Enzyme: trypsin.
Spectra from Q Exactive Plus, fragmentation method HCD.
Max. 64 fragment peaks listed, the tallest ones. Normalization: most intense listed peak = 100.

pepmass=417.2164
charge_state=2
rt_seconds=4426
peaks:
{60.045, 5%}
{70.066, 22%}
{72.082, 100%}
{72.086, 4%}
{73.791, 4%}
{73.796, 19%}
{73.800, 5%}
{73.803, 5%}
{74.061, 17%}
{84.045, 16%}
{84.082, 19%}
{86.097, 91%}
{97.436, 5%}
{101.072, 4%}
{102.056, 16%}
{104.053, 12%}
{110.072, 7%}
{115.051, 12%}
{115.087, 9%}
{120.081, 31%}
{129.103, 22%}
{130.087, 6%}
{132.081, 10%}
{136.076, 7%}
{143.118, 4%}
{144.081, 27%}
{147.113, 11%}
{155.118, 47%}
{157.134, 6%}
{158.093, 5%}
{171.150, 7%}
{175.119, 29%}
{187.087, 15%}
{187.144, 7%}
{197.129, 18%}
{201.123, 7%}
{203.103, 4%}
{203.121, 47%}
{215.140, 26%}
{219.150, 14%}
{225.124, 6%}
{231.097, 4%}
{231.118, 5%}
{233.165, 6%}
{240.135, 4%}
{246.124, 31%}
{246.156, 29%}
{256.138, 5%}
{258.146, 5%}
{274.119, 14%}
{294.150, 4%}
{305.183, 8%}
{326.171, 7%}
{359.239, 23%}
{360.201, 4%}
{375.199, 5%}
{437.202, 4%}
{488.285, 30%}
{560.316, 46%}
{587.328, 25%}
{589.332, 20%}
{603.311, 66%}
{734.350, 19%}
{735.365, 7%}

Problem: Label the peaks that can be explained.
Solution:
- 72.082: imm V
- 84.045: imm E-H2O
- 86.097: imm L/I
- 102.056: imm E
- 104.053: imm M
- 158.093: y1-NH3+
- 175.119: y1+
- 203.121: a2+
- 231.118: b2+
- 246.156: y2+
- 375.199: y3+
- 488.285: y4+
- 603.311: y5+
- 734.350: y6+

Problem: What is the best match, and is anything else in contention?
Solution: VMDLEAR (0.99)

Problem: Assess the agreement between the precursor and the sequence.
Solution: The error is +8.3 ppm relative to the theoretical m/z of 417.2129.

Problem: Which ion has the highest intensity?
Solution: The ion observed at m/z 72.082 is imm V. It represents the immonium ion of valine.

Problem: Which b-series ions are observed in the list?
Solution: b2.